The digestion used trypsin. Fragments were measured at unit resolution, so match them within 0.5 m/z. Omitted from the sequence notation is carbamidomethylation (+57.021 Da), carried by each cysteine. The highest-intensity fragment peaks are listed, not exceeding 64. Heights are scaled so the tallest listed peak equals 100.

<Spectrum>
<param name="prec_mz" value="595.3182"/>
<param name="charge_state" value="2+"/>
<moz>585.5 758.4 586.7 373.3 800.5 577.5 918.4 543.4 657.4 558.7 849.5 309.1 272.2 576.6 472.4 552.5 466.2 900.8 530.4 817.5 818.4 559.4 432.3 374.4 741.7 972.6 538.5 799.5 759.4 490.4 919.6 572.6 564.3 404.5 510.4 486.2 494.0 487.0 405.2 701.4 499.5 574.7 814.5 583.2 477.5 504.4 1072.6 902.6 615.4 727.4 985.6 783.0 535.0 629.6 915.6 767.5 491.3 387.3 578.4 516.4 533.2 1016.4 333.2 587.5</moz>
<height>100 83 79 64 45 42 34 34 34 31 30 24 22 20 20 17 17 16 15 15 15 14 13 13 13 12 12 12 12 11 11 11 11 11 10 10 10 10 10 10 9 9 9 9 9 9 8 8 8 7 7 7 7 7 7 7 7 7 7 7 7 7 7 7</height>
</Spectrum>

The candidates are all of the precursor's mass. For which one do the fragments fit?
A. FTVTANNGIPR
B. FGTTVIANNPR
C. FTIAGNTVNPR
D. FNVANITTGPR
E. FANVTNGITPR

Select E (FANVTNGITPR).

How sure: 99%
Matched peaks:
  272.2 y2
  333.2 b3
  373.3 y3
  374.4 y3 isotope
  432.3 b4
  486.2 y4 or y9++
  516.4 b5-NH3
  533.2 b5
  543.4 y5
  657.4 y6
  758.4 y7
  759.4 y7 isotope
  799.5 b8-H2O
  817.5 b8
  918.4 b9
  919.6 b9 isotope